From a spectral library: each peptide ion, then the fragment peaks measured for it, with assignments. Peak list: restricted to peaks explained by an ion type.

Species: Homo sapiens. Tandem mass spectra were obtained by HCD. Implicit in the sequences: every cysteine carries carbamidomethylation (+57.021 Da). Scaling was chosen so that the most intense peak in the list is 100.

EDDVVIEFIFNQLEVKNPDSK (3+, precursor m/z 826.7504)
185.164 59 internal-VI-28
201.123 62 internal-EV-28
213.087 43 internal-PD
213.160 42 internal-VI
215.139 50 internal-IE-28
217.081 22 a2
225.122 43 internal-IE-18
227.066 41 b2-18
229.118 62 internal-EV
234.144 63 y2
242.150 100 internal-QL
243.132 76 internal-IE
245.076 25 b2
342.093 80 b3-18
360.103 80 b3
390.202 44 internal-IEF
431.175 25 a4
441.161 73 b4-18
446.222 97 y4
459.172 81 b4
489.271 22 internal-VIEF
560.265 50 y5
688.362 50 y6
766.408 49 y13^2
787.440 23 y7
839.936 43 y14^2
904.475 76 y15^2
916.473 48 y8
961.011 93 y16^2
1001.539 47 y17-18^2
1010.538 25 y17^2
1029.558 48 y9
1060.520 24 b9
1157.607 22 y10
1271.663 42 y11
1418.726 54 y12
1419.730 56 y12 isotope
Match confidence: 99%

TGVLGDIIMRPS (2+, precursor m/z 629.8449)
129.102 2 internal-GV-28
131.081 2 a2
157.097 2 internal-GV
159.076 20 b2
171.112 1 internal-LG
185.092 4 y2-18
203.102 12 y2
230.149 3 a3
240.133 2 b3-18
258.144 66 b3
270.180 2 internal-GVL
286.139 8 internal-LGD
288.148 2 internal-MR
343.233 5 a4
353.216 2 b4-18
359.203 9 y3
371.228 10 b4
385.208 2 internal-VLGD
399.224 4 internal-LGDI
401.230 2 internal-IMR
410.239 2 b5-18
490.243 20 y4
514.317 2 internal-IIMR
525.264 4 b6-18
543.275 7 b6
603.326 35 y5
620.837 2 precursor-18^2
638.350 2 b7-18
656.361 3 b7
716.410 31 y6
831.437 23 y7
888.458 100 y8
1001.542 57 y9
1056.588 6 b10
1100.606 2 y10
1157.626 2 y11
Match confidence: 99%

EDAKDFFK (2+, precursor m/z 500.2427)
120.081 51 Imm-F
129.102 100 y1-18
130.086 50 y1-17
147.113 53 y1
200.139 12 internal-AK
217.081 8 a2
227.066 16 b2-18
235.107 6 internal-DF-28
244.130 4 internal-KD
245.076 11 b2
263.102 10 internal-DF
276.170 5 y2-18
294.181 29 y2
315.165 7 internal-DAK
378.208 33 y6^2
391.199 5 internal-KDF
410.171 5 internal-DFF
426.196 7 b4-18
427.206 4 y7-17^2
435.720 11 y7^2
441.249 31 y3
462.236 6 internal-AKDF
491.237 62 precursor-18^2
491.738 71 precursor-18^2 isotope
538.267 6 y4-18
541.226 43 b5-18
556.276 46 y4
559.236 8 b5
684.371 18 y5
688.292 28 b6-18
706.308 6 b6
755.408 20 y6
835.360 8 b7-18
853.374 5 b7
870.436 7 y7
871.435 7 y7 isotope
Match confidence: 99%

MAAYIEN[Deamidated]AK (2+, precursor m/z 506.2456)
129.103 54 y1-18
130.087 14 y1-17
136.076 38 Imm-Y
147.113 26 y1
175.091 85 a2
200.140 4 y2-18
201.124 4 y2-17
203.085 74 b2
207.113 15 internal-AY-28
215.140 17 internal-IE-28
218.151 38 y2
235.108 16 internal-AY
243.134 28 internal-IE
274.122 44 b3
306.146 13 internal-AAY
333.177 23 y3
348.192 4 internal-AYI
358.161 11 internal-IEN[Deamidated]
419.229 7 internal-AAYI
444.210 12 y4-18
462.220 28 y4
521.227 4 internal-YIEN[Deamidated]
575.307 50 y5
738.367 53 y6
809.406 100 y7
880.443 67 y8
Match confidence: 99%

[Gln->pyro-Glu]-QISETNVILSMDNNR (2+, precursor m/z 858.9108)
101.071 5 Imm-Q
102.055 7 Imm-E
112.086 5 Imm-R-17
175.118 27 y1
197.128 7 a2
199.070 16 internal-SE-18
201.122 6 internal-IS
217.081 22 internal-SE
289.158 6 y2
300.117 17 internal-SET-18
312.153 8 b3
318.129 8 internal-SET
403.202 22 y3
423.184 16 b4-18
441.194 19 b4
518.229 9 y4
524.232 28 b5-18
542.240 27 b5
638.272 22 b6-18
649.264 27 y5
656.286 9 b6
736.300 83 y6
755.354 94 b7
849.384 88 y7
868.426 6 b8
962.471 100 y8
1061.517 18 y9
1175.568 17 y10
Match confidence: 99%

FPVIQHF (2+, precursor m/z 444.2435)
110.072 33 Imm-H
120.082 100 Imm-F
166.087 8 y1
169.134 44 internal-PV-28
185.166 4 internal-VI-28
197.129 28 internal-PV
213.161 3 internal-VI
217.135 24 a2
242.150 3 internal-IQ
245.130 16 b2
266.125 7 internal-QH
285.135 13 y2-18
303.146 71 y2
310.214 6 internal-PVI
341.219 3 internal-VIQ
344.197 4 b3
362.194 5 y6-17^2
370.710 81 y6^2
379.210 18 internal-IQH
413.195 13 y3-18
414.178 19 y3-17
431.205 9 y3
438.272 12 internal-PVIQ
478.279 8 internal-VIQH
544.290 52 y4
575.332 14 internal-PVIQH
585.345 3 b5
643.359 48 y5
722.397 5 b6
740.412 22 y6
Match confidence: 99%